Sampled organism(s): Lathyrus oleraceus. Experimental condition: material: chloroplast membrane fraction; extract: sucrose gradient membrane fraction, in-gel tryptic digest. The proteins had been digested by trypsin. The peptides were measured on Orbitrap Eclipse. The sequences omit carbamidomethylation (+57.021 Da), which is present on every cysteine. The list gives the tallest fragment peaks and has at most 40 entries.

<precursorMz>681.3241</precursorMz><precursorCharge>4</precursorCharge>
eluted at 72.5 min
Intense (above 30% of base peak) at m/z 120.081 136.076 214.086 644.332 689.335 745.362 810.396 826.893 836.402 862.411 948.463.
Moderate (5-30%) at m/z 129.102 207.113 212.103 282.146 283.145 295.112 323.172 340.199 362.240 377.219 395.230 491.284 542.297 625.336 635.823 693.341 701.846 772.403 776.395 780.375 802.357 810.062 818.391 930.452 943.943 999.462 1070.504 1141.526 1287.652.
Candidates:
1. FM(+15.99)PPSIFYAYSDPNKPASSDESKK (confidence 99%)
Molecular formula: C123H180N28O40S
Explained intensity: 87%
Backbone bonds with an ion: 13 of 23
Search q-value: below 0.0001
Protein: Rieske domain-containing protein (KIW84_071846, A0A9D4VJC8)
Protein positions: 302-325
Fragment assignments:
| m/z | ion |
|---|---|
| 136.076 | Y immonium |
| 948.463 | y9+ |
| 644.332 | y12++ |
| 836.402 | b7+ |
| 120.081 | F immonium |
| 826.893 | y15++ |
| 689.335 | b6+ |
| 862.411 | y16++ |
| 810.396 | y22+++ isotope |
| 745.362 | y14++ |
| 943.943 | y17++ |
| 810.062 | y22+++ |
| 340.199 | internal PNK |
| 129.102 | y1-H2O+ |
| 395.230 | internal PPSI |
| 542.297 | internal PPSIF |
| 212.103 | internal PN |
| 1287.652 | y12+ |
| 295.112 | b2+ |
| 772.403 | b7-CH4SO+ |
| 818.391 | b7-H2O+ |
| 701.846 | y13++ |
| 635.823 | y12-NH3++ |
| 1070.504 | b9+ |
| 625.336 | b6-CH4SO+ |
| 491.284 | y4+ |
| 999.462 | b8+ |
| 780.375 | y7+ |
| 693.341 | y6+ |
| 362.240 | y3+ |
| 282.146 | internal PPS |
| 930.452 | y9-H2O+ |